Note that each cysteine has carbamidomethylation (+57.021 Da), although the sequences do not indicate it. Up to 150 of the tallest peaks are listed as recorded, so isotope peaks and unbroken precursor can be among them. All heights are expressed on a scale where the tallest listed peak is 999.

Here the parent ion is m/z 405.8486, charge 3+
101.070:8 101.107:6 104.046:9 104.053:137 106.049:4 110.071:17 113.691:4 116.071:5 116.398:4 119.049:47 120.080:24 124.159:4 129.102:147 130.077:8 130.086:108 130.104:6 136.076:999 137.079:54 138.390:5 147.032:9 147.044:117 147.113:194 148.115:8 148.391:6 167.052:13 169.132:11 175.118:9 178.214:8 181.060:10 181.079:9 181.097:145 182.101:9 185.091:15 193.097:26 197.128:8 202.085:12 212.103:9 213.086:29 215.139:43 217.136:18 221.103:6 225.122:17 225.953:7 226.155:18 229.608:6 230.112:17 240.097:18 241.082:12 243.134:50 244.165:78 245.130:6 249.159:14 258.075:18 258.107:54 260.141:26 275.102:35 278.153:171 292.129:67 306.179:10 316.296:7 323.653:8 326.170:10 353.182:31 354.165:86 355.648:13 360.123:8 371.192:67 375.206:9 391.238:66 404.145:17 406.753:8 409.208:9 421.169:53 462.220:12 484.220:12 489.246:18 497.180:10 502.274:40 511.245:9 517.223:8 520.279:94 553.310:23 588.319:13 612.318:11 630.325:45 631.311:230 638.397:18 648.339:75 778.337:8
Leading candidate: M[Oxidation]PDMHVNMPK 0.50; MPDM[Oxidation]HVNMPK 0.45
These differ only in where the modification sits.
Neutral mass: 1214.524 Da
Interpreted peaks, assuming the first: immonium K at 101.11, immonium M at 104.05, immonium H at 110.07, y1-H2O at 129.10, y1-NH3 at 130.09, y1-H2O M+1 at 130.10, y1 at 147.11, y1 M+1 at 148.12, b2-CH4SO at 181.10, b2-CH4SO M+1 at 182.10, y2-H2O at 226.16, y2 at 244.17, y4^2 at 245.13, b3 at 360.12, y3 at 375.21, b7^2 at 421.17, y4 at 489.25, y5 at 588.32

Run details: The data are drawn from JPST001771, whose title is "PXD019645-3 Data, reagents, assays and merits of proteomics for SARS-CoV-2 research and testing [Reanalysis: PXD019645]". Sample details: material: cells. Digestion of the proteins employed trypsin. Spectra from Orbitrap Fusion Lumos.